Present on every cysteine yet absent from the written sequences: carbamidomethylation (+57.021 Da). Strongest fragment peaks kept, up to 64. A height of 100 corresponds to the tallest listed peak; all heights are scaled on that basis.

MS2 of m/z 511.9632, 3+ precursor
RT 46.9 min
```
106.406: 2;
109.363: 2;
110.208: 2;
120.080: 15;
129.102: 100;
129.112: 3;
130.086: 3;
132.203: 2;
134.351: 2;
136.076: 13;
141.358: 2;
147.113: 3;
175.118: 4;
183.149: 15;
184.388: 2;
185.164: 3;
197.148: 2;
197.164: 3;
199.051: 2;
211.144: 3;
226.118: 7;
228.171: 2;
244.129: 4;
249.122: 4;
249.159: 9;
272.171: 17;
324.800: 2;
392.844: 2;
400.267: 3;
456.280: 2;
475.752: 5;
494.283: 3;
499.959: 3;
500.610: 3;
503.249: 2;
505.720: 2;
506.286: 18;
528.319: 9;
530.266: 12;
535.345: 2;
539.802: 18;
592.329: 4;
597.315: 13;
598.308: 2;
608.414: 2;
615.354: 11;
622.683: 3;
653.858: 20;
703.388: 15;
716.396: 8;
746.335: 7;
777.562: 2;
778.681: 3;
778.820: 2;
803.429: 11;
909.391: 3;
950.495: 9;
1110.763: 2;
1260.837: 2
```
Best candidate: KVIDKFSTSQKPR
Reliability: very strong
Other possibilities: none found
Elemental formula: C68H116N20O20
Precursor mass error: +0.2 ppm
Bond coverage: 12 of 12
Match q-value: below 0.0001
From protein: Glycosyl hydrolase family 13 catalytic domain-containing protein (TRIADDRAFT_52838, B3RKN9)
Protein positions: 339-351
Measured neutral mass: 1532.868 Da
Order taken from the database: none
Fragment assignments: F immonium = 120.08 | R immonium = 129.11 | y1 = 175.12 | b2-NH3 = 211.14 | b2 = 228.17 | int. DK = 244.13 | y2 = 272.17 | y3 = 400.27 | b4 = 456.28 | y8++ = 475.75 | parent-NH3+++ = 506.29 | y4 = 528.32 | y9++ = 539.80 | y10++ = 597.32 | y5 = 615.35 | y11++ = 653.86 | y12++ = 703.39 | y6 = 716.40 | y7 = 803.43 | y8 = 950.50

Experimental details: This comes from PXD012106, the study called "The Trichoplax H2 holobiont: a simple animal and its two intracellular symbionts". Derived from Trichoplax sp. H2. Conditions of this sample: material: whole animals. Cleaved with trypsin. How were the spectra acquired? On Q Exactive, using HCD.